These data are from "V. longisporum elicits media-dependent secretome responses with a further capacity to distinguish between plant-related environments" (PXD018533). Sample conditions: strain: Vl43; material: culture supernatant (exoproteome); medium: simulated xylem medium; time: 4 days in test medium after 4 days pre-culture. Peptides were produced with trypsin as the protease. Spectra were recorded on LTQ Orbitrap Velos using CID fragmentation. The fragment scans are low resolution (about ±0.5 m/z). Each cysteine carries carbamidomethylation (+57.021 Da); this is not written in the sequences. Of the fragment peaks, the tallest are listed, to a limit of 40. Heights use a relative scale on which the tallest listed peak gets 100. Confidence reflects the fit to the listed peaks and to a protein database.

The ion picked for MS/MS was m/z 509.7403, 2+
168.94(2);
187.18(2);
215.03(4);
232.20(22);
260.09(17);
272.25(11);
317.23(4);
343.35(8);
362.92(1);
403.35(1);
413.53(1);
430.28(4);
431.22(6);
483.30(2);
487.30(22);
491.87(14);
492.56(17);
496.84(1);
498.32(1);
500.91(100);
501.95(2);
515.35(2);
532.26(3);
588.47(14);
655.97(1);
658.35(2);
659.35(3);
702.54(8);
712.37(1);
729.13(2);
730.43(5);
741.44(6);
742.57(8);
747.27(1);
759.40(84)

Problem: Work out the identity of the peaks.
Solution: 500.91 is prec-H2O^2, 759.40 is y(8), 232.20 is a(2), 487.30 is y(5), 260.09 is b(2), 588.47 is y(6), 272.25 is y(2), 702.54 is y(7), 343.35 is y(3), 741.44 is y(8)-H2O, 431.22 is b(4), 730.43 is b(8)-NH3, 430.28 is y(4), 317.23 is b(3), 532.26 is b(5), 659.35 is b(7)-NH3, 658.35 is b(7)-H2O

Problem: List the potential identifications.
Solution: CVGNTGSAPR
Confidence: 0.99

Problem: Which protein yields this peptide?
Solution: beta-glucosidase (BN1708_005852, A0A0G4MEI7), residues 91 to 100; it is shared, with other genes numbering 3.

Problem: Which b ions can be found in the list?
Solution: b2, b3, b4 and b5.